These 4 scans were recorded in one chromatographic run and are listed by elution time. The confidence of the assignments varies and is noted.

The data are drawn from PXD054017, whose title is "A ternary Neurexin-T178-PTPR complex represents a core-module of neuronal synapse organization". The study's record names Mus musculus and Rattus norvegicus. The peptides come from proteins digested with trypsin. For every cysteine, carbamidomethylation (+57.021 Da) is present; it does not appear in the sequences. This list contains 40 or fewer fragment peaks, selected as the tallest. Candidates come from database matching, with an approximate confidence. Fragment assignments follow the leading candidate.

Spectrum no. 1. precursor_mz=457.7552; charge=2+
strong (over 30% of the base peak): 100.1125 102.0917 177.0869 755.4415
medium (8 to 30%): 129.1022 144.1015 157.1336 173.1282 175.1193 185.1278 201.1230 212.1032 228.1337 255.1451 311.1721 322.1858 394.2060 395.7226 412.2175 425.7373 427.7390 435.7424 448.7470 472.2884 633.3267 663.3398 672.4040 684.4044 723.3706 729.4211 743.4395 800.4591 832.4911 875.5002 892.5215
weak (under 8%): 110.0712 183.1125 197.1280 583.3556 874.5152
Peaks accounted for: no assignments
What it could be: no peptide assigned
Measured neutral mass: 913.496 Da

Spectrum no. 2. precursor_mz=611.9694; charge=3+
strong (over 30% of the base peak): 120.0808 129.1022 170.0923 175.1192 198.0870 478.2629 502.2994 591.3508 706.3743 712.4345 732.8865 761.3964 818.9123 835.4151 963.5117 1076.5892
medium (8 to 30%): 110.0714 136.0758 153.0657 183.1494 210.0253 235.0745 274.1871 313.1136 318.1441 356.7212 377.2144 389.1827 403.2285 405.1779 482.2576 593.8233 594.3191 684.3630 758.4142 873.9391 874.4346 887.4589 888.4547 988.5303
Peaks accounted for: no assignments
What it could be: unassigned
Measured neutral mass: 1832.886 Da

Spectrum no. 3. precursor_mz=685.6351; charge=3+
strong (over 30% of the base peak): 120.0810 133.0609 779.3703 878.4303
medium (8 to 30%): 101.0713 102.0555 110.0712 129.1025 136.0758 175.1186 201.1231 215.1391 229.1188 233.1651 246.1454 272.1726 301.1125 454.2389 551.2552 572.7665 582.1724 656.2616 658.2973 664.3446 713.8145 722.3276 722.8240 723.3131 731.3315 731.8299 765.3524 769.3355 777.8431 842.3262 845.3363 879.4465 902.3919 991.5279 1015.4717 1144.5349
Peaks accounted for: no assignments
What it could be: no confident match
Measured neutral mass: 2053.883 Da

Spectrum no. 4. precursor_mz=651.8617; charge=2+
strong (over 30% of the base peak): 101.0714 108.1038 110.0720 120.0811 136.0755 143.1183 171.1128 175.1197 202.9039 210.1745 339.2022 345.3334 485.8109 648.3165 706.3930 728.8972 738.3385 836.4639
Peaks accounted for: no assignments
What it could be: no reliable match
Measured neutral mass: 1301.709 Da